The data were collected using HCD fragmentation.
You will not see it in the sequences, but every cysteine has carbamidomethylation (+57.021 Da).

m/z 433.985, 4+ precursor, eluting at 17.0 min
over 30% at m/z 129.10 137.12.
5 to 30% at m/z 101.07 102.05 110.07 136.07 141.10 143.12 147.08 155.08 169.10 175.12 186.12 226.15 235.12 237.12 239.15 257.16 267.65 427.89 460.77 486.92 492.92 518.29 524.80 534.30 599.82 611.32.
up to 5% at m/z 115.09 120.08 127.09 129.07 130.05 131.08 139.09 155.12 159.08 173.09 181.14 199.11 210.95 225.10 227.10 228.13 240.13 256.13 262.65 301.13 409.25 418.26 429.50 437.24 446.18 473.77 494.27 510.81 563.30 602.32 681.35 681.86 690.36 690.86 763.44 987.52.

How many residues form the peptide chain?
16 residues long.

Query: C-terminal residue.
Arginine, written R.

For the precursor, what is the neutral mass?
M = (m/z − 1.00728) × 4 = 1731.911 Da.

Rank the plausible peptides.
GKAPGTPHSHTKPYVR 99%

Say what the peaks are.
110.07 is imm. H | 120.08 is b3-H2O(2+) | 136.07 is imm. Y | 169.10 is b2-NH3 | 175.12 is y1 | 186.12 is b2 | 239.15 is b3-H2O | 240.13 is b3-NH3 | 256.13 is PGT internal | 257.16 is b3 | 267.65 is y4(2+) | 437.24 is y3 | 492.92 is y13(3+) | 494.27 is y8(2+) | 534.30 is y4 | 602.32 is y10-H2O(2+) | 611.32 is y10(2+) | 681.35 is y12-H2O(2+) | 690.36 is y12(2+) | 690.86 is y12(2+)+i | 763.44 is y6 | 987.52 is y8

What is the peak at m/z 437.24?
For m/z 437.24, the assignment is y3: the last 3 residues (YVR), charge 1+.